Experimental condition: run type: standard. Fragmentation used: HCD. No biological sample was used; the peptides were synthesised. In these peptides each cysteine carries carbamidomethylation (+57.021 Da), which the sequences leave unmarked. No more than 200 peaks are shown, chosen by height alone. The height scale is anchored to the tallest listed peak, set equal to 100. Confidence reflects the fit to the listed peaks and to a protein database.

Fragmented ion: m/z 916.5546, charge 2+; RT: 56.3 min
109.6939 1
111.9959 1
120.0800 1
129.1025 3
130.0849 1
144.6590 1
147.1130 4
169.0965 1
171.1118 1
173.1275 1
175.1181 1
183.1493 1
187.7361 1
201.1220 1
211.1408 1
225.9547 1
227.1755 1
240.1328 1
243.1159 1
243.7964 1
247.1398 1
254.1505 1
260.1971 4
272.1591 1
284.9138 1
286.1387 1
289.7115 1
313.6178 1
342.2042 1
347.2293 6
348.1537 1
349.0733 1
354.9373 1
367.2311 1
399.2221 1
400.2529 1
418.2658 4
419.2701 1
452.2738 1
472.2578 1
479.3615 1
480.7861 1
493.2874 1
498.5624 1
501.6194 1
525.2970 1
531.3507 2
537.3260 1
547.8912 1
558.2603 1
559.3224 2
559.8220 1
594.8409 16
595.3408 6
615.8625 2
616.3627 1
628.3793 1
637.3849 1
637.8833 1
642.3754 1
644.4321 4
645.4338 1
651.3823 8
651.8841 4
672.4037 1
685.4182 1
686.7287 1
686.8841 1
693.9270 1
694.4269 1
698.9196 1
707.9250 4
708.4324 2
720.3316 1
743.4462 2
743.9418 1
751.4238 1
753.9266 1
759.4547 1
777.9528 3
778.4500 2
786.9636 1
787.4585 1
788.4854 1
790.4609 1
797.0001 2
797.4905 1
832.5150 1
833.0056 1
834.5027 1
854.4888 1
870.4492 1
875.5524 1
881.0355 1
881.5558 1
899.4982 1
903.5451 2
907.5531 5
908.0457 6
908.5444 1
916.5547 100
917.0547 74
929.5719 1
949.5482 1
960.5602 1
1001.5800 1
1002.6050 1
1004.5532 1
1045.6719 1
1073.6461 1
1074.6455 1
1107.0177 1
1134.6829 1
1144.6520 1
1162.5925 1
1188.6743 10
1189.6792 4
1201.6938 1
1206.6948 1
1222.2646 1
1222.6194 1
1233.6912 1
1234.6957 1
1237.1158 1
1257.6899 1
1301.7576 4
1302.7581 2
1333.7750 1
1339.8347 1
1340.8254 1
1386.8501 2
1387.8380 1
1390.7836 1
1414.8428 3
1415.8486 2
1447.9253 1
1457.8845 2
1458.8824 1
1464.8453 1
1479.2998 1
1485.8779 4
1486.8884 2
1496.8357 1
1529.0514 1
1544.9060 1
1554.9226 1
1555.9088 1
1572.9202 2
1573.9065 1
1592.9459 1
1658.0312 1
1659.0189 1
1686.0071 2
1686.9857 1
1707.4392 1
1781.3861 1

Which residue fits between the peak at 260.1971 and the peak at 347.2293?
For a gap of 87.0322, the match is serine (S), with residue mass 87.0320.

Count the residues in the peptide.
It contains 18 residues.

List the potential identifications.
APAPRPSLLGLDLLASLK, 99%

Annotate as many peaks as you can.
129.1025 y1-H2O, 130.0849 y1-NH3, 147.1130 y1, 169.0965 b2, 171.1118 internal LG, 173.1275 internal SL-CO, 201.1220 internal SL, 227.1755 internal LL, 240.1328 b3, 254.1505 internal LAS-H2O, 260.1971 y2, 272.1591 internal LAS, 286.1387 internal GLD, 342.2042 internal LDL, 347.2293 y3, 399.2221 internal LGLD, 400.2529 y4-H2O, 418.2658 y4, 419.2701 y4 M+1, 452.2738 b9^2, 480.7861 b10^2, 493.2874 b5, 531.3507 y5, 537.3260 b11^2, 594.8409 b12^2, 595.3408 b12^2 M+1, 642.3754 b13-H2O^2, 644.4321 y6, 645.4338 y6 M+1, 651.3823 b13^2, 651.8841 b13^2 M+1, 698.9196 b14-H2O^2, 707.9250 b14^2, 708.4324 b14^2 M+1, 743.4462 b15^2, 743.9418 b15^2 M+1, 759.4547 y7, 777.9528 b16-H2O^2, 778.4500 b16-H2O^2 M+1, 786.9636 b16^2, 787.4585 b16^2 M+1, 788.4854 y15-NH3^2, 790.4609 b8, 797.0001 y15^2, 832.5150 y16^2, 834.5027 b17-H2O^2, 875.5524 a9, 881.0355 y17^2, 903.5451 b9, 907.5531 precursor-H2O^2, 916.5547 precursor^2, 917.0547 precursor^2 M+1, 929.5719 y9, 960.5602 b10, 1073.6461 b11, 1074.6455 b11 M+1, 1188.6743 b12, 1189.6792 b12 M+1, 1301.7576 b13, 1302.7581 b13 M+1, 1339.8347 y13, 1386.8501 a14, 1414.8428 b14, 1415.8486 b14 M+1, 1457.8845 a15, 1458.8824 a15 M+1, 1485.8779 b15, 1486.8884 b15 M+1, 1554.9226 b16-H2O, 1572.9202 b16, 1686.0071 b17

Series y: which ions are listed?
y1, y2, y3, y4, y5, y6, y7, y9, y13, y15, y16 and y17.